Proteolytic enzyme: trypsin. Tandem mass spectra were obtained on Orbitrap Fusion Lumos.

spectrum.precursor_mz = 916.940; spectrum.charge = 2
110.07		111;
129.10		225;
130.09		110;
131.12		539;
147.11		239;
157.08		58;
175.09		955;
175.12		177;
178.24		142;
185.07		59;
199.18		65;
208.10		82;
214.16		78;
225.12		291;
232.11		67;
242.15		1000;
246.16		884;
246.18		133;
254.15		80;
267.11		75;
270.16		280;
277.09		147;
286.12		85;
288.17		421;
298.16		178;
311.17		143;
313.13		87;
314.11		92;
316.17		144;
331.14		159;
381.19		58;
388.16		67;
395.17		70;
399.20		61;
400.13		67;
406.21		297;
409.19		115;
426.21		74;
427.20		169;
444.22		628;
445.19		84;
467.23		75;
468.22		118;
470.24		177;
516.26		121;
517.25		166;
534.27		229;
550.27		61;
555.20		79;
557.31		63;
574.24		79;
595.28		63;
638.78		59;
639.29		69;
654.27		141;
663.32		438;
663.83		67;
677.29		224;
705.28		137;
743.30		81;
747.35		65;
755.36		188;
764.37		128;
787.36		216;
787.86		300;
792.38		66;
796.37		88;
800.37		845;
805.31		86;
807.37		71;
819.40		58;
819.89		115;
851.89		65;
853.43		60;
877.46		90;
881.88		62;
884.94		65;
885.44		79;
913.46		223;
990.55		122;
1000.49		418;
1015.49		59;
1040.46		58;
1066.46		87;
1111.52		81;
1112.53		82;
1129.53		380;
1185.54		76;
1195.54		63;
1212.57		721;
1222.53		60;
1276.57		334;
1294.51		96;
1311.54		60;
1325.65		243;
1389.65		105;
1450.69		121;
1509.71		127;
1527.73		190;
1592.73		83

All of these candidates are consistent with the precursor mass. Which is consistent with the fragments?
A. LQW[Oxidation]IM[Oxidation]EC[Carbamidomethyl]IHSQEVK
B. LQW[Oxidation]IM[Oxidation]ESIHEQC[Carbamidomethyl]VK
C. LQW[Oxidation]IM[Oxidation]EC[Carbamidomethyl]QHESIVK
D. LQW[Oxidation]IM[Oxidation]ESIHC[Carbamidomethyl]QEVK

Select B (LQW[Oxidation]IM[Oxidation]ESIHEQC[Carbamidomethyl]VK). Matching the b and y ions to the spectrum gives 11 for A, 16 for B, 11 for C and 14 for D.

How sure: 0.90
Peak labels:
- 147.11: y1+
- 246.18: y2+
- 406.21: y3+
- 534.27: y4+
- 663.32: y5+
- 800.37: y6+
- 913.46: y7+
- 1000.49: y8+
- 1129.53: y9+
- 1276.57: y10+
- 638.78: y10++
- 1389.65: y11+
- 796.37: y12++
- 242.15: b2+
- 444.22: b3+
- 557.31: b4+
- 129.10: y1-H2O+
- 130.09: y1-NH3+
- 516.26: y4-H2O+
- 517.25: y4-NH3+
- 1111.52: y9-H2O+
- 1212.57: y10-CH4SO+
- 1325.65: y11-CH4SO+
- 1527.73: y12-CH4SO+
- 764.37: y12-CH4SO++
- 787.36: y12-H2O++
- 851.89: y13-NH3++
- 225.12: b2-NH3+
- 426.21: b3-H2O+
- 427.20: b3-NH3+
- 1015.49: b8-H2O+
- 214.16: a2+
- 884.94: parent-CH4SO++
- 267.11: HE internal
- 277.09: M[Oxidation]E internal
- 288.17: W[Oxidation]I-CO internal
- 316.17: W[Oxidation]I internal
- 331.14: QW[Oxidation] internal
- 388.16: QC[Carbamidomethyl]V internal
- 395.17: HEQ internal
- 467.23: ESIH internal
- 555.20: HEQC[Carbamidomethyl] internal
- 110.07: immonium H
- 639.29: y10++ isotope
- 787.86: y12-H2O++ isotope
- 885.44: parent-CH4SO++ isotope
- 1112.53: y9-H2O+ isotope